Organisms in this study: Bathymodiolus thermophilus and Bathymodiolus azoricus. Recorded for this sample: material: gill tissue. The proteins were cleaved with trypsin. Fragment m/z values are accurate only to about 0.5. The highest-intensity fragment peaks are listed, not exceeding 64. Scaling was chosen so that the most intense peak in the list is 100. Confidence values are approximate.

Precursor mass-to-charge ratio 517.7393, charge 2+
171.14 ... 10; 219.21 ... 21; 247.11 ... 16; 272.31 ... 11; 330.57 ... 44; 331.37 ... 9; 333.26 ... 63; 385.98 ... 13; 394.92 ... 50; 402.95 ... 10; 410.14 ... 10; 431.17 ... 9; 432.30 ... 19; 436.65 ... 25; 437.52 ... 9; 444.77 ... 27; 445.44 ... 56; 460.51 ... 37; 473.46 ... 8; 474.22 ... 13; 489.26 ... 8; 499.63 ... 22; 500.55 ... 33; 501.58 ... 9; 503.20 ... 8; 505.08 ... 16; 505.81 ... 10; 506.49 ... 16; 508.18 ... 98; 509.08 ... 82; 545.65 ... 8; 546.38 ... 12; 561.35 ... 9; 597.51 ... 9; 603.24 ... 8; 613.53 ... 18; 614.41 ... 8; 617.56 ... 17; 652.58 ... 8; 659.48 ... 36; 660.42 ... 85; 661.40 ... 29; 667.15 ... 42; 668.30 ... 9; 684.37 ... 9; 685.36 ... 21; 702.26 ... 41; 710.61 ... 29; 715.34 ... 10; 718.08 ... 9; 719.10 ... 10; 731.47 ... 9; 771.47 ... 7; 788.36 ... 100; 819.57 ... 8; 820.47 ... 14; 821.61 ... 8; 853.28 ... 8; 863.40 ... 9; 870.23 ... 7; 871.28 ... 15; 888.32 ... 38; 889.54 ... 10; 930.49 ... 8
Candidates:
#1 DMQNNVWK (confidence 0.99)
Mods: none
Chemical formula: C44H67N13O14S
Backbone bonds with an ion: 7 of 7
Residues whose order the peaks leave open: none
Fragment assignments:
333.26: y2
432.30: y3
546.38: y4
660.42: y5
330.57: y5²⁺
788.36: y6
394.92: y6²⁺
460.51: y7²⁺
247.11: b2
489.26: b4
603.24: b5
702.26: b6
888.32: b7
771.47: y6-NH3
684.37: b6-H2O
685.36: b6-NH3
661.40: y5+i